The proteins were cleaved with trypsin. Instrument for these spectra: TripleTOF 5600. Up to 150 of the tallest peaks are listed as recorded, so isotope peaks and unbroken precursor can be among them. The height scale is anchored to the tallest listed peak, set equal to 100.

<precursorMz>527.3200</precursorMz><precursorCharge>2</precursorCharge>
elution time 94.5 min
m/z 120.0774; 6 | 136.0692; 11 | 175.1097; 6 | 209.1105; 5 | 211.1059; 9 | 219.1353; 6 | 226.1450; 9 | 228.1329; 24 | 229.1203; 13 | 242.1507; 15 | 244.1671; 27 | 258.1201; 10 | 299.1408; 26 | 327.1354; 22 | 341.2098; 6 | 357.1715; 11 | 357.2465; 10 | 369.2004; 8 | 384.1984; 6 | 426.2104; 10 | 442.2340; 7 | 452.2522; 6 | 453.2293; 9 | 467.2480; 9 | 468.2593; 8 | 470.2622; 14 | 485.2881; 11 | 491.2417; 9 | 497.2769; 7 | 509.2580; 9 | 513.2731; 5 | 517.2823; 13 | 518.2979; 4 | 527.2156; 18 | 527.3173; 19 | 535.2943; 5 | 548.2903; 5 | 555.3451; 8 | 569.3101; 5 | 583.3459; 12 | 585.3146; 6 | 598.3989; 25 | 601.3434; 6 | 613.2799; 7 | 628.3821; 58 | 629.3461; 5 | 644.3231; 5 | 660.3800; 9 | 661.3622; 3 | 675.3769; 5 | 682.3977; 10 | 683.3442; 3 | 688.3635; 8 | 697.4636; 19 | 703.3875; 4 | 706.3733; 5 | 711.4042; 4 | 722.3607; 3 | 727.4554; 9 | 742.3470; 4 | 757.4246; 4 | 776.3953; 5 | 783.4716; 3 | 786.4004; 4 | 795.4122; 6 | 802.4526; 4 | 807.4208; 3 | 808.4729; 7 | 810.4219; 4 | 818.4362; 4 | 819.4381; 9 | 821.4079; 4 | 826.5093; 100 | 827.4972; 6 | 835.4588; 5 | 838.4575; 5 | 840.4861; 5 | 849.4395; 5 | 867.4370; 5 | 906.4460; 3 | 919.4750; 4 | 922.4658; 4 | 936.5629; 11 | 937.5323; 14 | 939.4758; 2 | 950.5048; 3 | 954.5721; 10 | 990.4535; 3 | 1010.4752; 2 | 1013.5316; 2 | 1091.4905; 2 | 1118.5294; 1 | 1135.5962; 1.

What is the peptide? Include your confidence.
VQEVLQLPK
Confidence: 98%

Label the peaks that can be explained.
211.11 (b2-NH3) | 228.13 (b2) | 244.17 (y2) | 357.17 (b3) | 357.25 (y3) | 470.26 (internal QEVL) | 598.40 (y5) | 697.46 (y6) | 826.51 (y7) | 936.56 (y8-H2O) | 937.53 (y8-NH3) | 954.57 (y8)

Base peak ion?
m/z 826.5093 is identified as y7, representing the last 7 residues (EVLQLPK), charge 1+.

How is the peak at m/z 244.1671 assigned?
The signal at m/z 244.1671 corresponds to y2, namely the last 2 residues (PK), charge 1+.

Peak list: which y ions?
y2, y3, y5, y6, y7 and y8.

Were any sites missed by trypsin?
It has none.